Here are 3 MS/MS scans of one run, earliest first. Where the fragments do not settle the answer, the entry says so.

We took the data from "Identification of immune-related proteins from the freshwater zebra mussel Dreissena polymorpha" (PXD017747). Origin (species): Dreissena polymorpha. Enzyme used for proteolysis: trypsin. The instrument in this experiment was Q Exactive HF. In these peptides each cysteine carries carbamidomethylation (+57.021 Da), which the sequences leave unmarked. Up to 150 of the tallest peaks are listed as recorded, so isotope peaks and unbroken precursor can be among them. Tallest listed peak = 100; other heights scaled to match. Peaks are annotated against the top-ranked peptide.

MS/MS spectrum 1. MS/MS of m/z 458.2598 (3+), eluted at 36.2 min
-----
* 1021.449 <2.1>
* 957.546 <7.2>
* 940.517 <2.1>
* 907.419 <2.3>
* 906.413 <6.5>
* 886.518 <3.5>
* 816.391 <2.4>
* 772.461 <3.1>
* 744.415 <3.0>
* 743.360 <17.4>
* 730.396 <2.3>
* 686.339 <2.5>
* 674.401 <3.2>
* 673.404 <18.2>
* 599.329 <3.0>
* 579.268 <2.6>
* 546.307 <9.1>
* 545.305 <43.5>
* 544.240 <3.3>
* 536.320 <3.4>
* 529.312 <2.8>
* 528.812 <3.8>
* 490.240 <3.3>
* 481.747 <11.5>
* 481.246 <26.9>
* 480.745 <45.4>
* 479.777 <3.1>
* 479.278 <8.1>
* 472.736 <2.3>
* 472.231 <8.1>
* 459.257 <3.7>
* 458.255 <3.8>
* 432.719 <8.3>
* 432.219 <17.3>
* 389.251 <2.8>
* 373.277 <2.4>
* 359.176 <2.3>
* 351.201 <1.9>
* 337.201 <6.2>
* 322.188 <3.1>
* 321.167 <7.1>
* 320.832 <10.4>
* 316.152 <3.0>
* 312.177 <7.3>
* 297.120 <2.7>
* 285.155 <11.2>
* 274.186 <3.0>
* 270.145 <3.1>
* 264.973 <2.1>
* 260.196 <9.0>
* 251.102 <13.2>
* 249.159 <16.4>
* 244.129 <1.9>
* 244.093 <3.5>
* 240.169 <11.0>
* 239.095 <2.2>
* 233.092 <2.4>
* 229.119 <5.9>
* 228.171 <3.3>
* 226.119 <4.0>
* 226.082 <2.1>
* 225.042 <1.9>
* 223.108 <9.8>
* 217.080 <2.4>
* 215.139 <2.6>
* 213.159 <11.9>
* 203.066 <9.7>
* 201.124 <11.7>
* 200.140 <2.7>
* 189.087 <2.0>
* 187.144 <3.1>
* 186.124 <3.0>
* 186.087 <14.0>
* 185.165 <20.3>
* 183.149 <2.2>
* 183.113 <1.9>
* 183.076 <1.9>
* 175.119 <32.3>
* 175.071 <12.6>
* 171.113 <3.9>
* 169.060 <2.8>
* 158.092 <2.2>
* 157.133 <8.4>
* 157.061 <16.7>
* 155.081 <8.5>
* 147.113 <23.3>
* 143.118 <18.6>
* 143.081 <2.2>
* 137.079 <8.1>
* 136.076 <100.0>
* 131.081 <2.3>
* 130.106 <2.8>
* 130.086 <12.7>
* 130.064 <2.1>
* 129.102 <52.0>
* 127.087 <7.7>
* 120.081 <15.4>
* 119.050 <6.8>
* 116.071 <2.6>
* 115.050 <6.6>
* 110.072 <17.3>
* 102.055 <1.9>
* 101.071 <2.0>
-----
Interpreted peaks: 175.119 y1 +R; 274.186 y2 +V; 545.305 y5 +PSS; 673.404 y6 +K; 337.201 y6²⁺; 772.461 y7 +V; 886.518 y8 +N; 957.546 y9 +A; 479.278 y9²⁺; 528.812 y10²⁺ +V; 203.066 b2 +SD; 316.152 b3 +L; 599.329 b12²⁺; 158.092 y1-NH3; 940.517 y9-NH3; 175.071 a2; 479.777 y9²⁺ iso1; 529.312 y10²⁺ iso1; 546.307 y5 iso1
Sequences that fit: {"SDLVANVKPSSVR at M+1": "99%"}
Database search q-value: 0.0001 | Neutral mass: 1371.758 Da (M+1 peak)

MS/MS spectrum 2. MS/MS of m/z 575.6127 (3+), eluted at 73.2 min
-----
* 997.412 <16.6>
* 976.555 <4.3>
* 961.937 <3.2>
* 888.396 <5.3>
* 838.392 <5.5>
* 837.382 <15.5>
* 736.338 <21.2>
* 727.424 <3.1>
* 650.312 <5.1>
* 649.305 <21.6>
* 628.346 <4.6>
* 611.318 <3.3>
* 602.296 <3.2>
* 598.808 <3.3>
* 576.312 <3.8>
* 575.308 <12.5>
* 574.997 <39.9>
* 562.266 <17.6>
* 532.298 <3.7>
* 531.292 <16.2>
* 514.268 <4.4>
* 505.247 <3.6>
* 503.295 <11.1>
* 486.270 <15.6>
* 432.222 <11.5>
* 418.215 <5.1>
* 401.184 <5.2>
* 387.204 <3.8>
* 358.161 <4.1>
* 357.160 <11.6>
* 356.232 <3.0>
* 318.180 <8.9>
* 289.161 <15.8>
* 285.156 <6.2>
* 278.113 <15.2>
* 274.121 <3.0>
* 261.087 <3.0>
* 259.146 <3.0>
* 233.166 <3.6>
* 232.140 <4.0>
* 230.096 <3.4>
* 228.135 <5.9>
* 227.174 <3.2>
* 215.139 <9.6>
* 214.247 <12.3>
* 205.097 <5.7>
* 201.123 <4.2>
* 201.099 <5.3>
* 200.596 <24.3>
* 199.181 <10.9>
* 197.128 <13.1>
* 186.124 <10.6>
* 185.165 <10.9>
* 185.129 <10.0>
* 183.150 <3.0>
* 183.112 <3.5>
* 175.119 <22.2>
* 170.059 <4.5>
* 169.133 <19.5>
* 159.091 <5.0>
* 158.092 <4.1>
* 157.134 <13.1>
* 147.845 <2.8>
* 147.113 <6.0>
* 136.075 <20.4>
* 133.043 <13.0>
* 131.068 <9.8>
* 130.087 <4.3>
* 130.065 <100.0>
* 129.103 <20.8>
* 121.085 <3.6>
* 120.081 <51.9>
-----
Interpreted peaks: 175.119 y1 +R; 232.140 y2 +G; 418.215 y3 +W; 505.247 y4 +S; 562.266 y5 +G; 649.305 y6 +S; 736.338 y7 +S; 837.382 y8 +T; 997.412 y9 +C; 205.097 b2 +FG; 318.180 b3 +L; 432.222 b4 +N; 531.292 b5 +V; 628.346 b6 +P; 158.092 y1-NH3; 514.268 b5-NH3; 611.318 b6-NH3; 503.295 a5; 285.156 GLN internal; 357.160 PVC internal; 120.081 imm(F); 133.043 imm(C(cam)); 159.091 imm(W); 121.085 imm(F) iso1; 358.161 PVC internal iso1; 532.298 b5 iso1; 650.312 y6 iso1; 838.392 y8 iso1
Sequences that fit: {"FGLNVPVCTSSGSWGR at M+1": "99%"}
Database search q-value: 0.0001 | Protein's organism: Dreissena polymorpha | Neutral mass: 1723.816 Da (M+1 peak)

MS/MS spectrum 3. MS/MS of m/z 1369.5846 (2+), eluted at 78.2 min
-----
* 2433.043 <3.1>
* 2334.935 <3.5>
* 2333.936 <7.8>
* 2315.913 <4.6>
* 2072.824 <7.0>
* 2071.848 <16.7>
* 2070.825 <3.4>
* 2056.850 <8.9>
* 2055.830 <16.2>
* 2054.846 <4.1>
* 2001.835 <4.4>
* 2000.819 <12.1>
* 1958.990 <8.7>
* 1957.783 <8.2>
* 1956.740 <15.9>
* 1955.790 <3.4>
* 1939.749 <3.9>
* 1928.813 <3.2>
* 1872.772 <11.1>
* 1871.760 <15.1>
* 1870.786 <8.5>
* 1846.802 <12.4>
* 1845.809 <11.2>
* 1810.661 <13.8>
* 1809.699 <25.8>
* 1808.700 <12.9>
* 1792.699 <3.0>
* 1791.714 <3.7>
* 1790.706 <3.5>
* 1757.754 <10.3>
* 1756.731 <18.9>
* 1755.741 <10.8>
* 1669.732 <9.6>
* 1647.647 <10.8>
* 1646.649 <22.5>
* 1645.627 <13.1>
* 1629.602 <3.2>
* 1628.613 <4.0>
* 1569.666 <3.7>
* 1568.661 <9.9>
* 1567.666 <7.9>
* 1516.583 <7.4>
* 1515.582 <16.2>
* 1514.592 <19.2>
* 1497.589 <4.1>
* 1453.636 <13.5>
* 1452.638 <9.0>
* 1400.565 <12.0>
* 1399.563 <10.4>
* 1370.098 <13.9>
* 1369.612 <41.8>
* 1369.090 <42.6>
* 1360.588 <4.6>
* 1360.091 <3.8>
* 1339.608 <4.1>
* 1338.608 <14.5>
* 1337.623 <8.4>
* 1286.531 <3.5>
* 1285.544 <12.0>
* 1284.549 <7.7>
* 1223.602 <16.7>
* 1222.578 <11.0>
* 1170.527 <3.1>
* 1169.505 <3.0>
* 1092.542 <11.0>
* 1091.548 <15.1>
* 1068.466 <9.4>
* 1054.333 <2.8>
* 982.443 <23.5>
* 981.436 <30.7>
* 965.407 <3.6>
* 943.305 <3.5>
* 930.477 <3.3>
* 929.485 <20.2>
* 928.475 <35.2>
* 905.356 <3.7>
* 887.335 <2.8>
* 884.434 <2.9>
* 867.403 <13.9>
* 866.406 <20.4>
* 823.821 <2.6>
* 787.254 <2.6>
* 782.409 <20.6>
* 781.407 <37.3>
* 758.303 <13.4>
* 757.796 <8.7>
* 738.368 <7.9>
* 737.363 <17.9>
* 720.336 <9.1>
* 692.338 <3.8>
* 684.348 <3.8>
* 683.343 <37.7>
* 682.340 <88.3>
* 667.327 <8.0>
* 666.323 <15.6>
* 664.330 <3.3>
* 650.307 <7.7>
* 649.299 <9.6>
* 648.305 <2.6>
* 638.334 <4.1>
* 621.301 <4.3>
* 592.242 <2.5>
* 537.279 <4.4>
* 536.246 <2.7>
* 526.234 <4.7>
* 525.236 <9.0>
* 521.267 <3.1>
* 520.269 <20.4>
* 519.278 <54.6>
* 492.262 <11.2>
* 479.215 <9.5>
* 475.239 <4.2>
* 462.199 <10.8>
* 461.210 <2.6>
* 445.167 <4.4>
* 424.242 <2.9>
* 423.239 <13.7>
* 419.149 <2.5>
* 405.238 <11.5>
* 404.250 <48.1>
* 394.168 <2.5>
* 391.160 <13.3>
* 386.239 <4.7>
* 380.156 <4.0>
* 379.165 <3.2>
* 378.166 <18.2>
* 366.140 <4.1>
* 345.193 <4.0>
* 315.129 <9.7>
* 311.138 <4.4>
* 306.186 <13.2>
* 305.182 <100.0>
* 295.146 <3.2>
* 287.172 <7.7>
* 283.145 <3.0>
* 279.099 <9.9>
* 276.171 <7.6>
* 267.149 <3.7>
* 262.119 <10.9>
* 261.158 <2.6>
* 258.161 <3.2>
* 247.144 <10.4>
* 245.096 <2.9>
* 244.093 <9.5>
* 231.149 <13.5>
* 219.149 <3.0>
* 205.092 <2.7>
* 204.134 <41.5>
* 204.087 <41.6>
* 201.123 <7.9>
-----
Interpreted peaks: 930.477 y7; 1808.700 b15; 1068.466 y17-NH3²⁺; 1809.699 b15 iso1
Sequences that fit: {"M(ox)TSSYMHYSACDCVVAERRQDR": "20%", "STTSLDNYSEWDDFDDDLEDILK at M+2": "10%"}
Another sequence also explains some of the peaks.
Neutral mass: 2737.155 Da